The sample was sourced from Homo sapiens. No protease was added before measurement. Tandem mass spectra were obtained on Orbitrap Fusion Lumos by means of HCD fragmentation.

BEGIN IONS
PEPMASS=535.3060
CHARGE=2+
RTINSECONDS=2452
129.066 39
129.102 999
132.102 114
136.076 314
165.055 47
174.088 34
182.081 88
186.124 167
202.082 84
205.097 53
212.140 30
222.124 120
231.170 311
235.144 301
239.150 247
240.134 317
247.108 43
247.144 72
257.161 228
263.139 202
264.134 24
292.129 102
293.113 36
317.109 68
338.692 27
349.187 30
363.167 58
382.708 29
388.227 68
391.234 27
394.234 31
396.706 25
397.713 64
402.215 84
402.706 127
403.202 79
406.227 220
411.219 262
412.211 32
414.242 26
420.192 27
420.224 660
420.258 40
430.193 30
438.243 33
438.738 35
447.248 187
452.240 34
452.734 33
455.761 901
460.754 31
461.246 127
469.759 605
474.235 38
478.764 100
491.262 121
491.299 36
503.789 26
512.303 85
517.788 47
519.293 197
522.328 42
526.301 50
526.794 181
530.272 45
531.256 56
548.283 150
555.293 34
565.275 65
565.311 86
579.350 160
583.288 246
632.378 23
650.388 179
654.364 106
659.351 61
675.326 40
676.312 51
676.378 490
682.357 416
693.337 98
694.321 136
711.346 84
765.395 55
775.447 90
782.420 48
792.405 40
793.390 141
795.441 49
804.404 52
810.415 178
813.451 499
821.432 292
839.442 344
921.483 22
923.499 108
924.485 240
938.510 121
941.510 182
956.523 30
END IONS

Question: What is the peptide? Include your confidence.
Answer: KQYAGKYVL, 99%

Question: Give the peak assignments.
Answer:
420.224,b3
469.759,b8²⁺
813.451,y7
676.378,b6
839.442,b7
240.134,b2-NH3
136.076,imm(Y)
231.170,y2
235.144,int YV-CO
821.432,b7-H2O
411.219,b7-H2O²⁺
239.150,b2-H2O
924.485,y8-NH3
257.161,b2
263.139,int YV
941.510,y8
526.794,p-NH3²⁺
650.388,y6
186.124,int GK
579.350,y5
548.283,b5
461.246,b8-NH3²⁺
491.262,b4
938.510,b8
132.102,y1
292.129,int QY
402.215,b3-H2O
403.202,b3-NH3
659.351,b6-NH3
363.167,int QYA
531.256,b5-NH3
526.301,p-H2O²⁺
530.272,b5-H2O
522.328,y4
129.066,int AG
474.235,b4-NH3
394.234,y3
460.754,b8-H2O²⁺
349.187,int GKY
338.692,b6²⁺
391.234,int KYV
264.134,int QY-CO
921.483,b8-NH3

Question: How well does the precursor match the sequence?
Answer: The error is +0.6 ppm, given a calculated m/z of 535.3057.

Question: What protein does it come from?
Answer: Glutathione peroxidase 3 (GPX3, P22352), residues 57 to 65.